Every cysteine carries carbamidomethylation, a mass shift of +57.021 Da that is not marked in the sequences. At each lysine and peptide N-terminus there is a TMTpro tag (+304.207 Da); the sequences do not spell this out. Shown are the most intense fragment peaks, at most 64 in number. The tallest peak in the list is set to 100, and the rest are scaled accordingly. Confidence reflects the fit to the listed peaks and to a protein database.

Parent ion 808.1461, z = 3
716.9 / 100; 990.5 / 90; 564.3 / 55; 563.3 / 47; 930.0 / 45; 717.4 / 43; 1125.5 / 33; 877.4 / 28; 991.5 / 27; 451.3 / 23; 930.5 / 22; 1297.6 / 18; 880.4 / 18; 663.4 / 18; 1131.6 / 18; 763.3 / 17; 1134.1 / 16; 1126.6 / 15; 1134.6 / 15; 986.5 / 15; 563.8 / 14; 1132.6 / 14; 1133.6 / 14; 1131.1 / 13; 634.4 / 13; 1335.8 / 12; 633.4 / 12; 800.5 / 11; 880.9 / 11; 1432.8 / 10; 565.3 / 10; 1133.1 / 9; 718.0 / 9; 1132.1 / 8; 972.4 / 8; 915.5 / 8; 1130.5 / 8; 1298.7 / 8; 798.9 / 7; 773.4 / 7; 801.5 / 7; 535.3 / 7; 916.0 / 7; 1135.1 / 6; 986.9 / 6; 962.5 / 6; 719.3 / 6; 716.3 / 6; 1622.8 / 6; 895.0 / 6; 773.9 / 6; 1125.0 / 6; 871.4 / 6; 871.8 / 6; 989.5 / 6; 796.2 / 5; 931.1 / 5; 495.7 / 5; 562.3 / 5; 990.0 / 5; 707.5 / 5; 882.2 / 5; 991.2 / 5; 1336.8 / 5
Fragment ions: [(451.3, "y1 +K"), (564.3, "y2 +L"), (663.4, "y3 +V"), (800.5, "y4 +H"), (915.5, "y5 +D"), (1125.5, "y7 +PL"), (563.3, "y7²⁺"), (1335.8, "y9 +PL"), (1432.8, "y10 +P"), (716.9, "y10²⁺"), (773.4, "y11²⁺ +L"), (895.0, "y13²⁺ +EN"), (535.3, "b2 +ET"), (634.4, "b3 +V"), (763.3, "b4 +E"), (877.4, "b5 +N"), (990.5, "b6 +L"), (1297.6, "b9 +PPL"), (1622.8, "b12 +PLD"), (880.4, "b13²⁺ +H"), (930.0, "b14²⁺ +V"), (986.5, "b15²⁺ +L"), (972.4, "b6-H2O"), (871.4, "b13-H2O²⁺"), (962.5, "a6"), (565.3, "y2+i"), (801.5, "y4+i"), (1126.6, "y7+i"), (1298.7, "b9+i"), (1336.8, "y9+i")]
Candidate sequences: {"ETVENLPPLPLDHVLK": "99%"}
Mods: only the fixed ones; Chemical formula: C99[13C]14H186N22[15N]4O31; Precursor error: +1.5 ppm; Backbone bonds with an ion: 12 of 15; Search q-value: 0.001; Measured neutral mass: 2421.416 Da; Order not fixed by the main ion series: E1-T2, P8-L9, P10-L11

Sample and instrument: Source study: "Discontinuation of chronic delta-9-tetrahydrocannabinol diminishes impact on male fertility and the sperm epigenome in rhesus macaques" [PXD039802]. Organism of origin: Macaca mulatta. The peptides result from digestion with trypsin. Analysis was carried out on Orbitrap Fusion. Fragments were measured at unit resolution, so match them within 0.5 m/z.